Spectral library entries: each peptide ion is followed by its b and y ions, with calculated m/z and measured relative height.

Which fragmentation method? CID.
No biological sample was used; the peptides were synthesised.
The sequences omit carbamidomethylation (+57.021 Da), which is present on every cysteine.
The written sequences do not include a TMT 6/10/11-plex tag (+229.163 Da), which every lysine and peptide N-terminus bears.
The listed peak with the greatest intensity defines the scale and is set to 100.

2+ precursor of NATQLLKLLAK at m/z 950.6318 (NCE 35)
```text
mz 344.213; h 4; id b1+
mz 376.276; h 100; id y1+
mz 415.250; h 6; id b2+
mz 447.313; h 19; id y2+
mz 516.298; h 13; id b3+
mz 560.397; h 36; id y3+
mz 572.415; h 9; id y6++
mz 614.395; h 26; id b7++
mz 628.957; h 6; id y7++
mz 644.357; h 13; id b4+
mz 670.937; h 21; id b8++
mz 673.481; h 30; id y4+
mz 692.986; h 6; id y8++
mz 727.479; h 26; id b9++
mz 743.510; h 26; id y9++
mz 757.441; h 32; id b5+
mz 762.997; h 34; id b10++
mz 779.029; h 13; id y10++
mz 870.525; h 38; id b6+
mz 1030.739; h 30; id y5+
mz 1143.823; h 21; id y6+
mz 1227.782; h 28; id b7+
mz 1256.907; h 17; id y7+
mz 1340.867; h 23; id b8+
mz 1384.966; h 6; id y8+
mz 1453.951; h 19; id b9+
mz 1486.013; h 4; id y9+
mz 1524.988; h 34; id b10+
mz 1557.050; h 11; id y10+
```

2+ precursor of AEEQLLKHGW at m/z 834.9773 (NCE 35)
```text
mz 301.207; h 6; id b1+
mz 399.178; h 15; id y3+
mz 430.250; h 15; id b2+
mz 555.835; h 2; id y7++
mz 559.292; h 22; id b3+
mz 620.356; h 1; id y8++
mz 635.892; h 69; id b7++
mz 684.877; h 2; id y9++
mz 687.351; h 26; id b4+
mz 704.422; h 100; id b8++
mz 732.932; h 60; id b9++
mz 756.435; h 59; id y4+
mz 800.435; h 32; id b5+
mz 869.519; h 21; id y5+
mz 913.519; h 28; id b6+
mz 982.604; h 14; id y6+
mz 1110.662; h 13; id y7+
mz 1239.705; h 13; id y8+
mz 1270.777; h 28; id b7+
mz 1368.747; h 9; id y9+
```